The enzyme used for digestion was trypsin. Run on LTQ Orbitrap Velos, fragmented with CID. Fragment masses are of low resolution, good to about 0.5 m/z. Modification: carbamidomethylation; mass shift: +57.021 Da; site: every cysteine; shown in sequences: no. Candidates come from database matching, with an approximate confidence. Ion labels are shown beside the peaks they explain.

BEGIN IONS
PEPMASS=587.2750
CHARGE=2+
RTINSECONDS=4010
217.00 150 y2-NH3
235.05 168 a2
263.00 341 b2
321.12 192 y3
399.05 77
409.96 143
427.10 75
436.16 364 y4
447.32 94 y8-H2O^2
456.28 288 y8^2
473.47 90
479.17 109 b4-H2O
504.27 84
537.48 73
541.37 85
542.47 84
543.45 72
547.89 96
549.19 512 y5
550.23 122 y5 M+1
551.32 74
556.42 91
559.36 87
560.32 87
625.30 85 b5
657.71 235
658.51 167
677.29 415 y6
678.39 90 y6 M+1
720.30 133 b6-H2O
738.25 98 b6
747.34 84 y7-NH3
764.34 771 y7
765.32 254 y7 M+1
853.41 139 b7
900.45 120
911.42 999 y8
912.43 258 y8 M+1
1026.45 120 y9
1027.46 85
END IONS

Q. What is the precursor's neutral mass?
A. 1172.535 Da, obtained as 2 × (m/z − 1.00728).

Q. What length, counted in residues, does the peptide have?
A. Residues: 10.

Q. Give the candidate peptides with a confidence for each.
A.
1. FDFSQIDSSK [0.99]

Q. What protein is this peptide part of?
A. Protein p102 (P102, Q601M0, Mesomycoplasma hyopneumoniae), residues 164 to 173; the same sequence is also encoded elsewhere (other genes: 1).

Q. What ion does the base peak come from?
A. m/z 911.42, ion y8, the last 8 residues (FSQIDSSK), charge 1+.

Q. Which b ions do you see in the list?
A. b2, b5, b6 and b7.